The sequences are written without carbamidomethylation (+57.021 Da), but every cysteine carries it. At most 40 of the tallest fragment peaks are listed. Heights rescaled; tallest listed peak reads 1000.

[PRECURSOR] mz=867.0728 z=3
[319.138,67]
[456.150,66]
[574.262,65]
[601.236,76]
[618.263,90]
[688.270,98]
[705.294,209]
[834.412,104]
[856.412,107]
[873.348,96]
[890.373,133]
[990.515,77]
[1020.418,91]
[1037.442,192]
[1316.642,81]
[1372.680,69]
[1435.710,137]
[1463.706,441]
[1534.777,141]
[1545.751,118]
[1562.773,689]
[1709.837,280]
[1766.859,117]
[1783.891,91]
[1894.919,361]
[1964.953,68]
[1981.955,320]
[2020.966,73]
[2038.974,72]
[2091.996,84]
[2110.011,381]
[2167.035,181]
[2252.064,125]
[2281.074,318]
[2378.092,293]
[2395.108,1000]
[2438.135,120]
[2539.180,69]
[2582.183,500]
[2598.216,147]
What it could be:
- [Gln->pyro-Glu]-QQPITNFLFEDFVEVDDRM[Oxidation]EK (45%)
Fragment ions: y8 (1037.442); b11 (1316.642); b12 (1463.706); b13 (1562.773); y8-NH3 (1020.418); b3-H2O (319.138); b13-NH3 (1545.751)

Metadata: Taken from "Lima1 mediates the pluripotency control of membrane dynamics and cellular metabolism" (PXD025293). The sample analysed here came from Mus musculus. Sample details: treatment: proximity-dependent biotinylation of Lima1 interactors; extract: anti-biotin antibody enrichment of biotinylated peptides. The digesting enzyme was trypsin. MS/MS acquired on timsTOF Pro. The software merged each recognised isotope cluster into one peak at charge 1.